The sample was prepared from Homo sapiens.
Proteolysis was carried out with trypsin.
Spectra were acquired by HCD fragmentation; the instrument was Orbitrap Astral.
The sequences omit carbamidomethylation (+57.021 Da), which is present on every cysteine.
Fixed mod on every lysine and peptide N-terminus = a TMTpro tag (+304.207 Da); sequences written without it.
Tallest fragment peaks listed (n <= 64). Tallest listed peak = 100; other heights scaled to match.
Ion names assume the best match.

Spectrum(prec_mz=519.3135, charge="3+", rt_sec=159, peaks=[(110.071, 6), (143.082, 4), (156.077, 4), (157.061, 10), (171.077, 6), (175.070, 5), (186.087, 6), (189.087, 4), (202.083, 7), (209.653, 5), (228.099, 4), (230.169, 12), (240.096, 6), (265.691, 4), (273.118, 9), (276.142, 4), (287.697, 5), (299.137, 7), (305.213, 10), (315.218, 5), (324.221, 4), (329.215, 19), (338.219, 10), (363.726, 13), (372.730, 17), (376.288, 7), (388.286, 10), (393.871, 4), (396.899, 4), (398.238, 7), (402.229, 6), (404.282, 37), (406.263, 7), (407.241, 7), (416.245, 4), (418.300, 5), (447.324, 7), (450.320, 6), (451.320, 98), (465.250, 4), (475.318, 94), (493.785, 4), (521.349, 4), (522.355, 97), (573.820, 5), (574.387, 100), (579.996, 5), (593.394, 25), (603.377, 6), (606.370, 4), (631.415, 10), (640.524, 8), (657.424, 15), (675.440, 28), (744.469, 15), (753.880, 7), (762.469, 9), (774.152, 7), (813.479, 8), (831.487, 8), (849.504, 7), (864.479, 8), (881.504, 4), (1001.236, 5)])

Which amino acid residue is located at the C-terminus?
Lysine [K].

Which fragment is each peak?
451.320 y1
522.355 y2
593.394 y3
881.504 y6
404.282 b1
475.318 b2
574.387 b3
675.440 b4
762.469 b5
849.504 b6
864.479 y6-NH3
657.424 b4-H2O
744.469 b5-H2O
831.487 b6-H2O
376.288 a1
447.324 a2
143.082 internal AA
157.061 internal SS-H2O
171.077 internal TS-H2O
175.070 internal SS
186.087 internal NA
189.087 internal TS
202.083 internal SN
273.118 internal SNA
305.213 cleaved tag

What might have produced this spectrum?
  VAVTSSNAAK - 99%

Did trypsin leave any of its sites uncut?
Zero missed sites.

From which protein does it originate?
Dihydropyrimidinase-related protein 5 (DPYSL5, Q9BPU6), residues 374 to 383.

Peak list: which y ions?
y1, y2, y3 and y6.

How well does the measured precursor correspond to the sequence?
Since the calculated m/z is 519.3148, the error works out to -2.6 ppm.